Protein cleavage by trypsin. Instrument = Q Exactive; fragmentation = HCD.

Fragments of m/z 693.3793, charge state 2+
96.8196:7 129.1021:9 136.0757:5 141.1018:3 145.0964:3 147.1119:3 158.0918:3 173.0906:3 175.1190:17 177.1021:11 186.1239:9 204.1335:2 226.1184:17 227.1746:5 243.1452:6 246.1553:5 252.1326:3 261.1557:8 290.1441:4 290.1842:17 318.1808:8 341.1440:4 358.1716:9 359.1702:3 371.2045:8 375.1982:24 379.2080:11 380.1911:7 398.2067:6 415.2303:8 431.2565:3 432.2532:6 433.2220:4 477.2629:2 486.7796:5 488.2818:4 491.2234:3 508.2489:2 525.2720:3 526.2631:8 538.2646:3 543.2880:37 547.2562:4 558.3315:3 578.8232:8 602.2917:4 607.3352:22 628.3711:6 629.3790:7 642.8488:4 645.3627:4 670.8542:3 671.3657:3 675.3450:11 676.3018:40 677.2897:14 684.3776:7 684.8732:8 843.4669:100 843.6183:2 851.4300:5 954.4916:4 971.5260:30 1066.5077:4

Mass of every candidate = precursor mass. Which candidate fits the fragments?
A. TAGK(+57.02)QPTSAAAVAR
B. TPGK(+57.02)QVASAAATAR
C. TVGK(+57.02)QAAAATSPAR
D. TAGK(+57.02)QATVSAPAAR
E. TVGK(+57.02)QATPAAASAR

It is A, TAGK(+57.02)QPTSAAAVAR. Matched b and y ions per candidate: 12 for A, 3 for B, 3 for C, 10 for D and 3 for E.

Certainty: high, 90%
Peak annotations: a2 = 145.10, y1-NH3 = 158.09, b2 = 173.09, y1 = 175.12, int QP = 226.12, int GK(+57.02) = 243.15, y2 = 246.16, int GK(+57.02)Q = 371.20, b4-NH3 = 398.21, b4 = 415.23, y10-H2O++ = 477.26, b5-H2O = 525.27, b5-NH3 = 526.26, b5 = 543.29, y6 = 558.33, y11++ = 578.82, y12++ = 607.34, y13++ = 642.85, y7 = 645.36, precursor-H2O++ = 684.38, precursor-NH3++ = 684.87, y9 = 843.47, y10-NH3 = 954.49, y10 = 971.53